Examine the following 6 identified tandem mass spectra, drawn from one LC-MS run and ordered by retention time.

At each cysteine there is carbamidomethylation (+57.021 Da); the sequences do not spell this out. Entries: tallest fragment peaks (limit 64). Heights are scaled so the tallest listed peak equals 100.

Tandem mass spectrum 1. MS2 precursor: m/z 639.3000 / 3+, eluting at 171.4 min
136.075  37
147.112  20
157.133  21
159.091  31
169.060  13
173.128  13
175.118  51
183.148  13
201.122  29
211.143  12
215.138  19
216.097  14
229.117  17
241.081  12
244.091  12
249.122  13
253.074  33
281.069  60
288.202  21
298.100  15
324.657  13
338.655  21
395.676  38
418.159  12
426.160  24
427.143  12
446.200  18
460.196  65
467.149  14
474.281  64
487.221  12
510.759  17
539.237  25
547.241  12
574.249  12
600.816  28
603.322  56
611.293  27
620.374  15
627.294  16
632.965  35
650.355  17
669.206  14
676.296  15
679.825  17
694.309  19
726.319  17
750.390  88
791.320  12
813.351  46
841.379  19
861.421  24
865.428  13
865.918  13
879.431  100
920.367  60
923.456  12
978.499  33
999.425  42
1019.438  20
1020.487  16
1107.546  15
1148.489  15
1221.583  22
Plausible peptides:
* QGEEIHNEVEFEWLR with an M+1 precursor, probability 90%
Peak identities:
136.075  37 "n/a"
147.112  20 "n/a"
157.133  21 "n/a"
159.091  31 "imm. W"
169.060  13 "b2-NH3"
173.128  13 "n/a"
175.118  51 "y1"
183.148  13 "n/a"
201.122  29 "internal EV-CO"
211.143  12 "n/a"
215.138  19 "n/a"
216.097  14 "internal NE-CO"
229.117  17 "internal EV"
241.081  12 "n/a"
244.091  12 "internal NE"
249.122  13 "n/a"
253.074  33 "n/a"
281.069  60 "n/a"
288.202  21 "y2"
298.100  15 "b3-NH3"
324.657  13 "n/a"
338.655  21 "b6-H2O^2+"
395.676  38 "b7-H2O^2+"
418.159  12 "n/a"
426.160  24 "b4-H2O"
427.143  12 "b4-NH3"
446.200  18 "n/a"
460.196  65 "b8-H2O^2+"
467.149  14 "n/a"
474.281  64 "y3"
487.221  12 "n/a"
510.759  17 "n/a"
539.237  25 "n/a"
547.241  12 "n/a"
574.249  12 "b10-H2O^2+"
600.816  28 "n/a"
603.322  56 "y4"
611.293  27 "y9^2+"
620.374  15 "n/a"
627.294  16 "n/a"
632.965  35 "prec-H2O^3+"
650.355  17 "n/a"
669.206  14 "n/a"
676.296  15 "b6-H2O"
679.825  17 "y10^2+"
694.309  19 "b6"
726.319  17 "n/a"
750.390  88 "y5"
791.320  12 "b7-NH3"
813.351  46 "n/a"
841.379  19 "n/a"
861.421  24 "y6-H2O"
865.428  13 "n/a"
865.918  13 "n/a"
879.431  100 "y6"
920.367  60 "b8-NH3"
923.456  12 "n/a"
978.499  33 "y7"
999.425  42 "n/a"
1019.438  20 "b9-NH3"
1020.487  16 "n/a"
1107.546  15 "y8"
1148.489  15 "b10-NH3"
1221.583  22 "y9"

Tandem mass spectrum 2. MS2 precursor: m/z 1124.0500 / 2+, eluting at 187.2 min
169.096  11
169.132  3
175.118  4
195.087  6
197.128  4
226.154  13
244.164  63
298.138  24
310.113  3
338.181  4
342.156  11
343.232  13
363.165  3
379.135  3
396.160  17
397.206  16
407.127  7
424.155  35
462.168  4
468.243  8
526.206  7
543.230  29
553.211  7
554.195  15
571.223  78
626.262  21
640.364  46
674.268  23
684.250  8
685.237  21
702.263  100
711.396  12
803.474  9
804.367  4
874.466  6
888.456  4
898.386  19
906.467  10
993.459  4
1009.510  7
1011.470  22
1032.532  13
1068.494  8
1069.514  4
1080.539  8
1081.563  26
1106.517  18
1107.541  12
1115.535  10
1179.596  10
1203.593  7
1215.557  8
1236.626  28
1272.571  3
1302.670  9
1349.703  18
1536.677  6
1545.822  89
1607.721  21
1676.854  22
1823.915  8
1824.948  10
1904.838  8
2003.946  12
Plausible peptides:
* NDGHFMPVLGFGTYAPAEVPK, probability 99%
Peak identities:
169.096  11 "internal AP"
169.132  3 "internal PV-CO"
175.118  4 "n/a"
195.087  6 "internal GH"
197.128  4 "internal PV"
226.154  13 "y2-H2O"
244.164  63 "y2"
298.138  24 "internal PAE"
310.113  3 "internal DGH"
338.181  4 "n/a"
342.156  11 "internal GHF"
343.232  13 "y3"
363.165  3 "internal GFGT"
379.135  3 "n/a"
396.160  17 "a4"
397.206  16 "internal PAEV"
407.127  7 "b4-NH3"
424.155  35 "b4"
462.168  4 "n/a"
468.243  8 "n/a"
526.206  7 "n/a"
543.230  29 "a5"
553.211  7 "b5-H2O"
554.195  15 "b5-NH3"
571.223  78 "b5"
626.262  21 "n/a"
640.364  46 "y6"
674.268  23 "a6"
684.250  8 "b6-H2O"
685.237  21 "b6-NH3"
702.263  100 "b6"
711.396  12 "y7"
803.474  9 "n/a"
804.367  4 "b15^2+"
874.466  6 "y8"
888.456  4 "n/a"
898.386  19 "b8"
906.467  10 "n/a"
993.459  4 "b9-H2O"
1009.510  7 "y19^2+"
1011.470  22 "b9"
1032.532  13 "y10"
1068.494  8 "b10"
1069.514  4 "n/a"
1080.539  8 "n/a"
1081.563  26 "n/a"
1106.517  18 "n/a"
1107.541  12 "n/a"
1115.535  10 "prec-NH3^2+"
1179.596  10 "y11"
1203.593  7 "n/a"
1215.557  8 "b11"
1236.626  28 "y12"
1272.571  3 "b12"
1302.670  9 "n/a"
1349.703  18 "y13"
1536.677  6 "b14"
1545.822  89 "y15"
1607.721  21 "b15"
1676.854  22 "y16"
1823.915  8 "y17"
1824.948  10 "n/a"
1904.838  8 "b18"
2003.946  12 "b19"

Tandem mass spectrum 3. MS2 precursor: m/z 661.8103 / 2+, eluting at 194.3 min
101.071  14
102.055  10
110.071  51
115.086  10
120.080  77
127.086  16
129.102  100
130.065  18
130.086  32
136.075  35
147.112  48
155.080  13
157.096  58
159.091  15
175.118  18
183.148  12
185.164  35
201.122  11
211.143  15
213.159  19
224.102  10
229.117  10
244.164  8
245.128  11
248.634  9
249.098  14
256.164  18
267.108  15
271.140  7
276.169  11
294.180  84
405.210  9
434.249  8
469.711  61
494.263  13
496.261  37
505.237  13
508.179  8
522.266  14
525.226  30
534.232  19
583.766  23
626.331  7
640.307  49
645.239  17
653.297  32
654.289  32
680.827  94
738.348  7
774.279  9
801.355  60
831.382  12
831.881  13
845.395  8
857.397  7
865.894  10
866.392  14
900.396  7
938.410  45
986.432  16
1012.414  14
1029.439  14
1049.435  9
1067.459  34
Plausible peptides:
* [Carbamyl]-LVEHFCAEFK, probability 99%
Peak identities:
101.071  14 "n/a"
102.055  10 "imm. E"
110.071  51 "imm. H"
115.086  10 "n/a"
120.080  77 "imm. F"
127.086  16 "n/a"
129.102  100 "a1"
130.065  18 "n/a"
130.086  32 "y1-NH3"
136.075  35 "n/a"
147.112  48 "y1"
155.080  13 "n/a"
157.096  58 "b1"
159.091  15 "n/a"
175.118  18 "n/a"
183.148  12 "n/a"
185.164  35 "n/a"
201.122  11 "internal VE-CO"
211.143  15 "n/a"
213.159  19 "n/a"
224.102  10 "n/a"
229.117  10 "internal VE"
244.164  8 "n/a"
245.128  11 "n/a"
248.634  9 "n/a"
249.098  14 "internal EH-H2O"
256.164  18 "b2"
267.108  15 "internal EH"
271.140  7 "n/a"
276.169  11 "y2-H2O"
294.180  84 "y2"
405.210  9 "y3-H2O"
434.249  8 "n/a"
469.711  61 "y7^2+"
494.263  13 "y4"
496.261  37 "n/a"
505.237  13 "n/a"
508.179  8 "n/a"
522.266  14 "b4"
525.226  30 "y8-H2O^2+"
534.232  19 "y8^2+"
583.766  23 "y9^2+"
626.331  7 "n/a"
640.307  49 "n/a"
645.239  17 "n/a"
653.297  32 "prec-NH3^2+"
654.289  32 "y5"
680.827  94 "n/a"
738.348  7 "n/a"
774.279  9 "n/a"
801.355  60 "y6"
831.382  12 "n/a"
831.881  13 "n/a"
845.395  8 "n/a"
857.397  7 "n/a"
865.894  10 "n/a"
866.392  14 "n/a"
900.396  7 "b7"
938.410  45 "y7"
986.432  16 "n/a"
1012.414  14 "n/a"
1029.439  14 "b8"
1049.435  9 "n/a"
1067.459  34 "y8"

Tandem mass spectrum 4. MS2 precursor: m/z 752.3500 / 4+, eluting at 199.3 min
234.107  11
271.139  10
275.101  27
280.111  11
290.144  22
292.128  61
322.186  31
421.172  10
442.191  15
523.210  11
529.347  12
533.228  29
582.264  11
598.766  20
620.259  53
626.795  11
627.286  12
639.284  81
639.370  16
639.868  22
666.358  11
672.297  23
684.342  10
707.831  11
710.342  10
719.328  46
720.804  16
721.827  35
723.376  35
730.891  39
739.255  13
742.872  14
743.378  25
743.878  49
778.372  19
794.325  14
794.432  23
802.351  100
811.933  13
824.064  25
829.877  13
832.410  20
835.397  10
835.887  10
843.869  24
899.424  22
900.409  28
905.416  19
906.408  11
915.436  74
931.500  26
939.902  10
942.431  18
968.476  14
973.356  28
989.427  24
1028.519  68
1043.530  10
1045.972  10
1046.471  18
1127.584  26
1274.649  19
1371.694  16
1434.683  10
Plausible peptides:
* YQEDPAFRPDQSHCFVILYGMEFR with an M+1 precursor, probability 90%
Peak identities:
234.107  11 "n/a"
271.139  10 "n/a"
275.101  27 "b2-NH3"
280.111  11 "n/a"
290.144  22 "n/a"
292.128  61 "b2"
322.186  31 "y2"
421.172  10 "b3"
442.191  15 "n/a"
523.210  11 "n/a"
529.347  12 "n/a"
533.228  29 "n/a"
582.264  11 "y4"
598.766  20 "n/a"
620.259  53 "n/a"
626.795  11 "n/a"
627.286  12 "n/a"
639.284  81 "y5"
639.370  16 "n/a"
639.868  22 "n/a"
666.358  11 "n/a"
672.297  23 "n/a"
684.342  10 "internal PAFRPD"
707.831  11 "n/a"
710.342  10 "n/a"
719.328  46 "n/a"
720.804  16 "n/a"
721.827  35 "n/a"
723.376  35 "n/a"
730.891  39 "n/a"
739.255  13 "n/a"
742.872  14 "n/a"
743.378  25 "n/a"
743.878  49 "n/a"
778.372  19 "n/a"
794.325  14 "n/a"
794.432  23 "n/a"
802.351  100 "y6"
811.933  13 "n/a"
824.064  25 "y20^3+"
829.877  13 "n/a"
832.410  20 "n/a"
835.397  10 "n/a"
835.887  10 "n/a"
843.869  24 "n/a"
899.424  22 "n/a"
900.409  28 "n/a"
905.416  19 "y22^3+"
906.408  11 "n/a"
915.436  74 "y7"
931.500  26 "n/a"
939.902  10 "b15^2+"
942.431  18 "y15-H2O^2+"
968.476  14 "n/a"
973.356  28 "n/a"
989.427  24 "b16^2+"
1028.519  68 "y8"
1043.530  10 "n/a"
1045.972  10 "b17^2+"
1046.471  18 "b17^2+ M+1"
1127.584  26 "y9"
1274.649  19 "y10"
1371.694  16 "n/a"
1434.683  10 "y11"
Probable co-eluting peptide: GVNWAAFHPTMPLIVSGADDR/3 at m/z 752.04, with b3 271.139, y2 290.144, y5 533.228, y6 620.259, y7 719.328, y8 832.410, y13 1371.694

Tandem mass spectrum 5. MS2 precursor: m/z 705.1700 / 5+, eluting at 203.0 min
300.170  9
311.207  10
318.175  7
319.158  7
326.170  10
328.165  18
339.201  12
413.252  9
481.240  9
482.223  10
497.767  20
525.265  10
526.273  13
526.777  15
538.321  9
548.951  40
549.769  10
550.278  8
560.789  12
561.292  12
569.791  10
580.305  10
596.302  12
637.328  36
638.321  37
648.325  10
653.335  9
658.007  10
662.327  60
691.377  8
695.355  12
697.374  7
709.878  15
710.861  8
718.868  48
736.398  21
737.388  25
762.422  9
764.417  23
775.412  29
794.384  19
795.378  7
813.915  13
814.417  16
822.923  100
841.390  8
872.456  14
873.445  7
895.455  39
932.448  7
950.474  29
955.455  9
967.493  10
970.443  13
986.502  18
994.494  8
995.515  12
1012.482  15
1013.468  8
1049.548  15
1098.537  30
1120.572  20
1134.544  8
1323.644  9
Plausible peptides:
* MPYLSHQQLPAGILPMVPEVAQAVGVSQGHHTK with an M+1 precursor, probability 90%
Peak identities:
300.170  9 "n/a"
311.207  10 "n/a"
318.175  7 "n/a"
319.158  7 "n/a"
326.170  10 "internal VPE"
328.165  18 "internal PMV"
339.201  12 "internal QLP"
413.252  9 "n/a"
481.240  9 "n/a"
482.223  10 "n/a"
497.767  20 "n/a"
525.265  10 "internal PEVAQ"
526.273  13 "internal PEVAQ M+1"
526.777  15 "n/a"
538.321  9 "n/a"
548.951  40 "y16^3+"
549.769  10 "b9^2+"
550.278  8 "n/a"
560.789  12 "y11^2+"
561.292  12 "y5-H2O"
569.791  10 "n/a"
580.305  10 "n/a"
596.302  12 "internal PEVAQA"
637.328  36 "n/a"
638.321  37 "n/a"
648.325  10 "n/a"
653.335  9 "internal PMVPEV"
658.007  10 "y19^3+"
662.327  60 "b12^2+"
691.377  8 "n/a"
695.355  12 "n/a"
697.374  7 "n/a"
709.878  15 "y14^2+"
710.861  8 "n/a"
718.868  48 "b13^2+"
736.398  21 "n/a"
737.388  25 "n/a"
762.422  9 "n/a"
764.417  23 "n/a"
775.412  29 "b14^2+"
794.384  19 "y7"
795.378  7 "n/a"
813.915  13 "y16-H2O^2+"
814.417  16 "y16-NH3^2+"
822.923  100 "y16^2+"
841.390  8 "n/a"
872.456  14 "y17^2+"
873.445  7 "n/a"
895.455  39 "n/a"
932.448  7 "n/a"
950.474  29 "y9"
955.455  9 "n/a"
967.493  10 "n/a"
970.443  13 "n/a"
986.502  18 "y19^2+"
994.494  8 "n/a"
995.515  12 "n/a"
1012.482  15 "n/a"
1013.468  8 "n/a"
1049.548  15 "y10"
1098.537  30 "b9"
1120.572  20 "y11"
1134.544  8 "n/a"
1323.644  9 "b12"

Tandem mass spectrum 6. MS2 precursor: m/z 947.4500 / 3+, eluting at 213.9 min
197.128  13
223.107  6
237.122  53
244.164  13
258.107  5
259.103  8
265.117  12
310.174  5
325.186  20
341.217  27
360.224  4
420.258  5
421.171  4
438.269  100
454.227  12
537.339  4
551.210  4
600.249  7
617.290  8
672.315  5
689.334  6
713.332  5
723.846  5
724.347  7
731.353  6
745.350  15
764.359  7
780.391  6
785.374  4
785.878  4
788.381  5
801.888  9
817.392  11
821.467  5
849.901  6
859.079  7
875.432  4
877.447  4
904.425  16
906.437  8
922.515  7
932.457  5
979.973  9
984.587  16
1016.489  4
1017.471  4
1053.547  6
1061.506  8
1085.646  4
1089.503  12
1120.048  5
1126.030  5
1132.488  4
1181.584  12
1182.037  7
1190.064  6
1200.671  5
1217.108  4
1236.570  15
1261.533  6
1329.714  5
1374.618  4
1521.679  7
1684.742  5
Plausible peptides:
* TYPVQEYFLEDCIQMTHFVPPPK with an M+1 precursor, probability 90%
Peak identities:
197.128  13 "internal PV"
223.107  6 "n/a"
237.122  53 "a2"
244.164  13 "y2"
258.107  5 "internal QE"
259.103  8 "n/a"
265.117  12 "b2"
310.174  5 "n/a"
325.186  20 "internal PVQ"
341.217  27 "y3"
360.224  4 "n/a"
420.258  5 "y4-H2O"
421.171  4 "internal QEY"
438.269  100 "y4"
454.227  12 "internal PVQE"
537.339  4 "y5"
551.210  4 "n/a"
600.249  7 "n/a"
617.290  8 "internal PVQEY"
672.315  5 "n/a"
689.334  6 "n/a"
713.332  5 "n/a"
723.846  5 "n/a"
724.347  7 "n/a"
731.353  6 "n/a"
745.350  15 "n/a"
764.359  7 "internal PVQEYF"
780.391  6 "n/a"
785.374  4 "y13^2+"
785.878  4 "y13^2+ M+1"
788.381  5 "n/a"
801.888  9 "n/a"
817.392  11 "n/a"
821.467  5 "y7"
849.901  6 "y14^2+"
859.079  7 "y21^3+"
875.432  4 "n/a"
877.447  4 "n/a"
904.425  16 "n/a"
906.437  8 "y15^2+"
922.515  7 "y8"
932.457  5 "n/a"
979.973  9 "y16^2+"
984.587  16 "n/a"
1016.489  4 "n/a"
1017.471  4 "n/a"
1053.547  6 "y9"
1061.506  8 "y17^2+"
1085.646  4 "n/a"
1089.503  12 "n/a"
1120.048  5 "n/a"
1126.030  5 "y18^2+"
1132.488  4 "n/a"
1181.584  12 "n/a"
1182.037  7 "n/a"
1190.064  6 "y19^2+"
1200.671  5 "n/a"
1217.108  4 "n/a"
1236.570  15 "n/a"
1261.533  6 "n/a"
1329.714  5 "n/a"
1374.618  4 "n/a"
1521.679  7 "n/a"
1684.742  5 "n/a"

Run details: The sample material stems from Homo sapiens. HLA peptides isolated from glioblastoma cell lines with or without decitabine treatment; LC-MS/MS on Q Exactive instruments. Fragmentation type: HCD.